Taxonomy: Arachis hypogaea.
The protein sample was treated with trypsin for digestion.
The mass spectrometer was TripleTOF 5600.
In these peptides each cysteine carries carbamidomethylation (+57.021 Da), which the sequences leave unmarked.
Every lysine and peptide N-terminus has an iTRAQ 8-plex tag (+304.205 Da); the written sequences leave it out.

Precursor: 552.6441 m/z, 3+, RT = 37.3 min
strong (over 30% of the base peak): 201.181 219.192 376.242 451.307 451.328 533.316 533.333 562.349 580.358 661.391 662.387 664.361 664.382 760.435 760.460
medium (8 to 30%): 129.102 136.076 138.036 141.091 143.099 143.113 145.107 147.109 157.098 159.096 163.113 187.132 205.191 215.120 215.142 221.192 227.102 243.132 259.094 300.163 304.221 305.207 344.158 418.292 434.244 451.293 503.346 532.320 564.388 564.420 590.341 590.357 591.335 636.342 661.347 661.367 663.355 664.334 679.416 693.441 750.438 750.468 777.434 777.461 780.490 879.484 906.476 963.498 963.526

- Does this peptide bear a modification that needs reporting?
  No reportable modification.

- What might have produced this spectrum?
  - IDMIEGLEK, probability 99%

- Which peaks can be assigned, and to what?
  305.207 tag ion, 418.292 b1, 451.328 y1, 533.316 b2, 562.349 y2-H2O, 580.358 y2, 636.342 a3, 664.361 b3, 693.441 y3, 750.468 y4, 777.461 b4, 879.484 y5, 906.476 b5, 963.498 b6

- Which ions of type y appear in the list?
  y1, y2, y3, y4 and y5.

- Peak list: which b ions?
  b1, b2, b3, b4, b5 and b6.

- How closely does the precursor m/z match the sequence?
  Error in ppm: -19.3 (calculated m/z 552.6548).